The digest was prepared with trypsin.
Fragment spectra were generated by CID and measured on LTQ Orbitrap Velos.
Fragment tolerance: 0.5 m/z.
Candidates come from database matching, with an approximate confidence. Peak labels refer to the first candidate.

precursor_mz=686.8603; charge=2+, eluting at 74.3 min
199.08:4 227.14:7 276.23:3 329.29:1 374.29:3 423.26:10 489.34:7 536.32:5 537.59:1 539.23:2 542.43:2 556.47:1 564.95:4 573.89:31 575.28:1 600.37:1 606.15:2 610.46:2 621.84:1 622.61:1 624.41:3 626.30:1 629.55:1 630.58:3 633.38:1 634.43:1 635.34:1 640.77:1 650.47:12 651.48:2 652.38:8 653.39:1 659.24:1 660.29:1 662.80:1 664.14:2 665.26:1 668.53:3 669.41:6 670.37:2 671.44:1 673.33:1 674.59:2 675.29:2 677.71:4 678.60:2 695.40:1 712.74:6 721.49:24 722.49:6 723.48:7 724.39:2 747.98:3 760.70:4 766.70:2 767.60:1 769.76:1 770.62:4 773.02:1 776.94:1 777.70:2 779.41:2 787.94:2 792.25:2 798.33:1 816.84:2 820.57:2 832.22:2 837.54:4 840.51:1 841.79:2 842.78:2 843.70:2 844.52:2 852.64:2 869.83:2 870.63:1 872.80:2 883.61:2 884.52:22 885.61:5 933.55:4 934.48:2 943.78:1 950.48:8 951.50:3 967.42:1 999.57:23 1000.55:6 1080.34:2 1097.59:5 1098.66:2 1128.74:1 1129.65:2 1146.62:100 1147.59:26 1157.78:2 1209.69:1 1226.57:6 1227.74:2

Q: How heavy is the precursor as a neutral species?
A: Neutral mass = 2 × (m/z − 1.00728) = 1371.706 Da.

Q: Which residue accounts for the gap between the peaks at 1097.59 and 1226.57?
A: Gap: 128.98 | Match: glutamate (E) | Residue mass: 129.04

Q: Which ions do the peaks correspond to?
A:
y2	276.23
y3	423.26
y4	536.32
y5	650.47
y6	721.49
y7	884.52
y8	999.57
y9	1146.62
y9 2+	573.89
b2	227.14
b3	374.29
b4	489.34
b5	652.38
b6	723.48
b7	837.54
b8	950.48
b9	1097.59
b10	1226.57
b8-NH3	933.55
a5	624.41
y5 13C	651.48
b5 13C	653.39
y6 13C	722.49
b6 13C	724.39
y7 13C	885.61
b8-NH3 13C	934.48
b8 13C	951.50
y8 13C	1000.55
b9 13C	1098.66
y9 13C	1147.59
b10 13C	1227.74

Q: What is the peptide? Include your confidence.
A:
1) LIFDYANLFEK [firm, 99%]

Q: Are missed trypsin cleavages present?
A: The peptide contains none.

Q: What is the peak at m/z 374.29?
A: m/z 374.29 is labelled b3, which refers to the first 3 residues (LIF), charge 1+.

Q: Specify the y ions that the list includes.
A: y2, y3, y4, y5, y6, y7, y8 and y9.

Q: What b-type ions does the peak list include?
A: b2, b3, b4, b5, b6, b7, b8, b9 and b10.